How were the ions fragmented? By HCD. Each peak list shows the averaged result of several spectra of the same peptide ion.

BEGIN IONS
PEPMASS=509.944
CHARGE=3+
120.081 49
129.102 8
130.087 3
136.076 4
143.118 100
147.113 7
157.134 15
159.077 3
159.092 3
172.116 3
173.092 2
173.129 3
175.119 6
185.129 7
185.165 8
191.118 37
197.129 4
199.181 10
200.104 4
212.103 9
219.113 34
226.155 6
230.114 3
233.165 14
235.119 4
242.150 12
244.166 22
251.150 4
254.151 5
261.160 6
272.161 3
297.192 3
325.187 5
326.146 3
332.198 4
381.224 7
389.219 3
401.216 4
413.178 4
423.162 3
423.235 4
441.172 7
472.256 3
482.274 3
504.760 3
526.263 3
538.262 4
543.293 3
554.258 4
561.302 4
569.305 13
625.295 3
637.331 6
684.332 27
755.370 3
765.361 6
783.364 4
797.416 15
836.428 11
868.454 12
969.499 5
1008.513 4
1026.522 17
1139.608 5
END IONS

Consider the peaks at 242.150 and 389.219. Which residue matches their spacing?
Gap: 147.069 | Match: phenylalanine (F) | Residue mass: 147.068

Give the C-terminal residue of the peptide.
Residue: lysine (K).

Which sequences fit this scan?
AVAFLGTAIDSTHPK - 99%

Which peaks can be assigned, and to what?
120.081 immonium F
129.102 y1-H2O
130.087 y1-NH3
143.118 a2
147.113 y1
157.134 int. AI-CO
159.077 int. GT
173.092 int. TA
185.129 int. AI
191.118 y3^2
212.103 int. GTA-H2O
219.113 int. AF
226.155 y2-H2O
230.114 int. GTA
233.165 int. FL-CO
235.119 int. HP
242.150 b3
244.166 y2
254.151 int. LGT-H2O
261.160 int. FL
272.161 int. LGT
326.146 int. STH
332.198 int. AFL
381.224 y3
389.219 b4
441.172 int. DSTH
482.274 y4
504.760 y10-H2O^2
561.302 y11-H2O^2
569.305 y5
684.332 y6
797.416 y7
868.454 y8
969.499 y9
1008.513 y10-H2O
1026.522 y10
1139.608 y11

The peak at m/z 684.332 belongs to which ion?
Assignment for m/z 684.332: y6, i.e. the last 6 residues (DSTHPK), charge 1+.

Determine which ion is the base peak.
Ion: a2. m/z: 143.118. Corresponds to the first 2 residues (AV), charge 1+, minus CO.

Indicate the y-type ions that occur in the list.
y1, y2, y3, y4, y5, y6, y7, y8, y9, y10 and y11.

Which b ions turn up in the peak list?
b3 and b4.